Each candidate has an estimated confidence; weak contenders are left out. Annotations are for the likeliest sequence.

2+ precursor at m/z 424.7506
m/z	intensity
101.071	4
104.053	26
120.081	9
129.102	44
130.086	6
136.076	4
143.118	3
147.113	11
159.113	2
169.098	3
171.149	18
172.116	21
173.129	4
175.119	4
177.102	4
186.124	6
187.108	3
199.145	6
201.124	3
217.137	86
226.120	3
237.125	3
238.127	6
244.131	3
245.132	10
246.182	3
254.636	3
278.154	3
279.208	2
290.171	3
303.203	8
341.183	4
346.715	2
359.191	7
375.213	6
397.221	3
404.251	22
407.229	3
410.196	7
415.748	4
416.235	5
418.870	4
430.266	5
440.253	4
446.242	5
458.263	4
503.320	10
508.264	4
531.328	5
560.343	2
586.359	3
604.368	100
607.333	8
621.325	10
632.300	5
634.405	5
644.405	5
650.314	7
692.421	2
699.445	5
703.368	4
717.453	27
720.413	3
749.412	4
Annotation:
y6: 604.368
a2: 217.137
y1-H2O: 129.102
y7: 717.453
Imm-M: 104.053
y4: 404.251
y1: 147.113
b2: 245.132
y5: 503.320
y3: 303.203
int. TVTG: 359.191
y1-NH3: 130.086
p-NH3²⁺: 416.235
y7-H2O: 699.445
int. TV-CO: 173.129
p-H2O²⁺: 415.748
int. TV: 201.124
y2: 246.182
y6-H2O: 586.359
Putative peptide: MITVTGVK - 99%
Mods: none
Calculated mass: 847.4837 Da
Precursor mass error: +3.4 ppm
Explained intensity: 63%
Backbone bonds with an ion: 7 of 7
Protein match: Uncharacterized protein (MMP0173, Q6M0U5)
Organism: Methanococcus maripaludis
Stretches of unproven order: none

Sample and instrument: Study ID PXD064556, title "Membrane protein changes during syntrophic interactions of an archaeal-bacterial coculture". The study's record names Nitratidesulfovibrio vulgaris str. Hildenborough and Methanococcus maripaludis S2. Sample conditions: treatment: monoculture; material: whole cells; medium: CCMA medium, anaerobic, 37 °C; time: stationary phase. The proteins were cleaved with trypsin. Fragment spectra were generated by HCD and measured on Orbitrap Exploris 480.